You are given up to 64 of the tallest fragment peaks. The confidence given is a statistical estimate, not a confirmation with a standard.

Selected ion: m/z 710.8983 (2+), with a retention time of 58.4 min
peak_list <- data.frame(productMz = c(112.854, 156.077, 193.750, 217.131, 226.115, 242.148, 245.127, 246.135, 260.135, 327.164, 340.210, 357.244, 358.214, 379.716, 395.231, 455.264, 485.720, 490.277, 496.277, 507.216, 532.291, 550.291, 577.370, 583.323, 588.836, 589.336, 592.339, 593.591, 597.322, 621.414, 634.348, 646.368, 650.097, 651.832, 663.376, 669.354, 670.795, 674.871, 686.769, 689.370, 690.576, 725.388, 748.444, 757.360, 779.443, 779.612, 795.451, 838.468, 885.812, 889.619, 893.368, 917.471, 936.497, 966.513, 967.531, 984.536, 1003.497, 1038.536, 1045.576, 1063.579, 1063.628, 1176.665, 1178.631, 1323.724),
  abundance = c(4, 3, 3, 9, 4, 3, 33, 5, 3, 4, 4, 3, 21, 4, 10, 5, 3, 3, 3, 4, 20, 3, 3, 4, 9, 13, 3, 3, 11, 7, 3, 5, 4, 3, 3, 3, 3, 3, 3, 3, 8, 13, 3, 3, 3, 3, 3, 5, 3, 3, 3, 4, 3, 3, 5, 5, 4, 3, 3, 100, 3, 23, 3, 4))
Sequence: PFLPQLQTTFTK, 99%
Modified residues: none
Chemical formula: C68H105N15O18
Calculated mass: 1419.7762 Da
Cleavages seen: 9 of 11
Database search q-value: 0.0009
Source protein: Stalled ribosome sensor GCN1 (GCN1, Q92616)
Position in protein: 2343-2354
Organism: Homo sapiens
Order not fixed by the main ion series: F10-K12
Marked peaks: 217.131 = a2+; 245.127 = b2+; 358.214 = b3+; 395.231 = y3+; 455.264 = b4+; 496.277 = y4+; 532.291 = y9++; 583.323 = b5+; 588.836 = y10++; 589.336 = y10++ 13C; 597.322 = y5+; 669.354 = internal-PQLQTT; 725.388 = y6+; 838.468 = y7+; 966.513 = y8+; 1045.576 = y9-H2O+; 1063.579 = y9+; 1176.665 = y10+; 1323.724 = y11+

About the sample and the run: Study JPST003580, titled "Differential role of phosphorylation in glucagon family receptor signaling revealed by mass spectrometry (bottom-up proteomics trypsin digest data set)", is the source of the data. Organism of origin: Homo sapiens. Sample details: strain: FreeStyle 293-F; material: cells; treatment: biotinylated GCGR agonist; dose: 1 µM; time: 10 min. Proteins were proteolysed with trypsin.